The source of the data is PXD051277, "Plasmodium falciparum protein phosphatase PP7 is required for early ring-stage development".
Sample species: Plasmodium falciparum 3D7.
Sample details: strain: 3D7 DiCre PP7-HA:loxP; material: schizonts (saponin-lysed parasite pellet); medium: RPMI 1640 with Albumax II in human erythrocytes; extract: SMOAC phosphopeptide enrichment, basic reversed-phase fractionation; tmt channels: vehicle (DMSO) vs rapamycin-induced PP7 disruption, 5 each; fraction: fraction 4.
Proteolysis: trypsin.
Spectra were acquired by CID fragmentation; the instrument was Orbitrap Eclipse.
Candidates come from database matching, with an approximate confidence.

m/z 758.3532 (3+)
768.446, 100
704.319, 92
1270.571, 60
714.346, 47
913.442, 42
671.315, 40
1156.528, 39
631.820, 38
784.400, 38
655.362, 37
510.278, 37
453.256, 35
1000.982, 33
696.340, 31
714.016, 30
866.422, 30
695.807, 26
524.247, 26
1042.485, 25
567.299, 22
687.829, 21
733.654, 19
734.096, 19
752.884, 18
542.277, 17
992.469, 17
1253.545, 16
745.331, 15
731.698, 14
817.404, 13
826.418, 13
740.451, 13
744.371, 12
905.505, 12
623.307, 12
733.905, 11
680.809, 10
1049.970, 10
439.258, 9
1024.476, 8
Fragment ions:
ion	m/z
b6-H3PO4++	453.26
b7-H3PO4++	510.28
y4+	524.25
b3-H3PO4+	542.28
b8-H3PO4++	567.30
b9-H3PO4++	631.82
b4-H3PO4+	655.36
y5+	671.32
b9++	680.81
y11-NH3++	695.81
b10-H3PO4++	696.34
y11++	704.32
b10++	745.33
b11-H3PO4++	752.88
b5-H3PO4+	768.45
y6+	784.40
y13++	817.40
b12-H3PO4++	826.42
b5+	866.42
b6-H3PO4+	905.51
y7+	913.44
b15-H3PO4++	1000.98
y8-H2O+	1024.48
y8+	1042.49
b15++	1049.97
y9+	1156.53
y10-NH3+	1253.55
y10+	1270.57
Proposed peptide: (tmt)-ENS(ph)LIHNNEELFSFDR (near certain)
PTMs: a TMT 6/10/11-plex tag on the N-terminus and phosphorylation on S3
Elemental formula: C93[13C]4H147N25[15N]O35P
Mass error: +0.6 ppm
Share of listed intensity explained: 80%
Bonds covered: 10 of 15
Organism: Plasmodium falciparum
Precursor neutral mass: 2272.038 Da
Order not fixed by the main ion series: E1-S3, S13-D15